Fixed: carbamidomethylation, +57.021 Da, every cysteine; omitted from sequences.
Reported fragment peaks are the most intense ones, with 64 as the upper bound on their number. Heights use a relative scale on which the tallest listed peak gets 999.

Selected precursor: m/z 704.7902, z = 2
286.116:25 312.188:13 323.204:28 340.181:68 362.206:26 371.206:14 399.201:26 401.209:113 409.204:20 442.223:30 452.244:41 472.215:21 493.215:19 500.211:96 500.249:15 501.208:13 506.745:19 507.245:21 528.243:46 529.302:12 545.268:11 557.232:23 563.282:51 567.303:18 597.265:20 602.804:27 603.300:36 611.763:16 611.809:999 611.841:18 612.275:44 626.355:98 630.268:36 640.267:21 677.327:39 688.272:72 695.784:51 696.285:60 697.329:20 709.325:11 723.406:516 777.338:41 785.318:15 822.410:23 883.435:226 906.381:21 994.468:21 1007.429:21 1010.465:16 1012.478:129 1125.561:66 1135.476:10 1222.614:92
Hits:
#1 EGSGATEFHCSAR	0.90
Mods: only the fixed ones | Molecular formula: C56H85N19O22S | Calculated mass: 1407.5837 Da | Matched intensity: 8% | Backbone bonds with an ion: 8 of 12 | Observed mass: 1407.566 Da | Specificity: one end was not made by the enzyme
Explained peaks: 493.215 = y4; 611.763 = y11++; 630.268 = y5; 640.267 = y12++; 695.784 = precursor-H2O++; 696.285 = precursor-NH3++; 777.338 = y6; 906.381 = y7; 1007.429 = y8; 1135.476 = y10

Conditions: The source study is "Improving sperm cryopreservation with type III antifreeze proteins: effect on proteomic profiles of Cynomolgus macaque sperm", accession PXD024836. Sample details: organism: Macaca fascicularis; material: sperm. The peptides result from digestion with trypsin. These spectra were measured on timsTOF Pro.